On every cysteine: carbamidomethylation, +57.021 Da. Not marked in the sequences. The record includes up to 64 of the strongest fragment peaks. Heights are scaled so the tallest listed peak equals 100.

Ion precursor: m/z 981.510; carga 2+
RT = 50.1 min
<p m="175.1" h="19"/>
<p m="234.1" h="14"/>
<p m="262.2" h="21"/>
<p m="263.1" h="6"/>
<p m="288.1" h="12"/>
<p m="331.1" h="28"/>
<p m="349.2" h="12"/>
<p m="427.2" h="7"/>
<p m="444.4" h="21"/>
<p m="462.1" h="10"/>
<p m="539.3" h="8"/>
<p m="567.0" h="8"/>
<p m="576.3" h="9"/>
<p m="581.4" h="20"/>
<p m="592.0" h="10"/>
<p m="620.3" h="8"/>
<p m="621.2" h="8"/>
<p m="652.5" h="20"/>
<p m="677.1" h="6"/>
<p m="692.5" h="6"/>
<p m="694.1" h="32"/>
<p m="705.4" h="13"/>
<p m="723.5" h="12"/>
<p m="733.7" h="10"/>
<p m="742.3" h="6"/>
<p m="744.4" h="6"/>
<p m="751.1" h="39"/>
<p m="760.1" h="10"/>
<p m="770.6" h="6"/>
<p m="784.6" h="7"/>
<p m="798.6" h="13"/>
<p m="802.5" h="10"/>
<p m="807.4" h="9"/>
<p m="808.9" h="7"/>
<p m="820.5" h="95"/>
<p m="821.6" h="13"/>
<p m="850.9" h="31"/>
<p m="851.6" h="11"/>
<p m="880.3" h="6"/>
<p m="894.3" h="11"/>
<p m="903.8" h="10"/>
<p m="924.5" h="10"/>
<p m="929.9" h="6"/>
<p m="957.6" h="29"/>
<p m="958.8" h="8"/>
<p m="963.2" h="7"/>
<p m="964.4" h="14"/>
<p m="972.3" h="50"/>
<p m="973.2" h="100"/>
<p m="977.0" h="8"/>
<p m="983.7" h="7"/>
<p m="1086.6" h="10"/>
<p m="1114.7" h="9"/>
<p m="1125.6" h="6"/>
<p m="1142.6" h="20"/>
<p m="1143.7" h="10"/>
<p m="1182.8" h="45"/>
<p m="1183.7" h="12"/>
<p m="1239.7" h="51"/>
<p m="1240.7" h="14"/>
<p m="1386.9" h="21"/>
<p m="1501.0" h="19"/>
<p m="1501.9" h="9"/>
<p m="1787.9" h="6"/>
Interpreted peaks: {"y8": 820.5, "y12": 1239.7, "prec-H2O++": 972.3, "y11": 1182.8, "y14++": 751.1, "y13++": 694.1, "y16++": 850.9, "y9": 957.6, "b3-H2O": 331.1, "b2": 262.2, "y13": 1386.9, "y4": 444.4, "y6": 652.5, "b10": 1142.6, "y5": 581.4, "y1": 175.1, "y14": 1501.0, "a2": 234.1, "y12 13C": 1240.7, "y8 13C": 821.6, "b6-H2O or y7-H2O": 705.4, "y2": 288.1, "y7 or b6": 723.5, "b3": 349.2, "y11 13C": 1183.7, "b14++": 760.1, "b4": 462.1, "y8-H2O": 802.5, "y17++": 924.5, "b10 13C": 1143.7, "y11++": 592.0, "y14 13C": 1501.9, "y15++": 807.4, "a10": 1114.7, "b5": 576.3, "y12++ or b11++": 620.3, "y4-NH3": 427.2, "b10-NH3": 1125.6, "b17": 1787.9}
Peptide matches: {"NFSINFGPQHPAAHGVLR": 0.99}
Share of listed intensity explained: 73% | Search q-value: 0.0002 | From protein: NADH-quinone oxidoreductase subunit D (nuoD, A9W1N0) | Protein positions: 8-25

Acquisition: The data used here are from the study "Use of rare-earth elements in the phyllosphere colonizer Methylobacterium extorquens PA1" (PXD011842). Species of origin: Methylorubrum extorquens PA1. Experimental condition: strain: PA1; material: bacterial cells. enzyme=trypsin. Which instrument and fragmentation? Orbitrap Fusion and HCD. Fragment masses are of low resolution, good to about 0.5 m/z.